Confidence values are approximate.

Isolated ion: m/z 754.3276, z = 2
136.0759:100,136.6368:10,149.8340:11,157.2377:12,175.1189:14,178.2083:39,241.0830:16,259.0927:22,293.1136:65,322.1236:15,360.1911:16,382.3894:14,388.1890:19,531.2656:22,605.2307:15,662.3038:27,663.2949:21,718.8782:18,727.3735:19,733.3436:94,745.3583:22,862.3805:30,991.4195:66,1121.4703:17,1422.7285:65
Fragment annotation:
  136.0759 Imm-Y
  175.1189 y1
  241.0830 internal EE-H2O
  259.0927 internal EE
  293.1136 internal YE
  360.1911 a3
  388.1890 b3
  531.2656 y4
  662.3038 y5
  733.3436 y6
  862.3805 y7
  991.4195 y8
Best match: [Gln->pyro-Glu]-QLYEEEAMNNQR, secure
Modifications: cyclisation to pyroglutamate on the N-terminus
Molecular formula: C62H94N18O24S
Calculated mass: 1506.6409 Da
Mass error: -0.2 ppm
Matched intensity: 64%
Cleavages seen: 7 of 11
Taxon: Trichoplusia ni

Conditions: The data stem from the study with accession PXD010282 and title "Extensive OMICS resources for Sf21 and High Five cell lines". The study's record names Spodoptera frugiperda and Trichoplusia ni. Recorded for this sample: strain: High Five; material: cells; extract: tryptic peptides, high pH reversed-phase prefractionated; method: MaxQuant Andromeda peak list, HCD FTMS. The peptides result from digestion with trypsin. Fragment peaks have been charge-reduced to 1+ wherever their charge could be determined.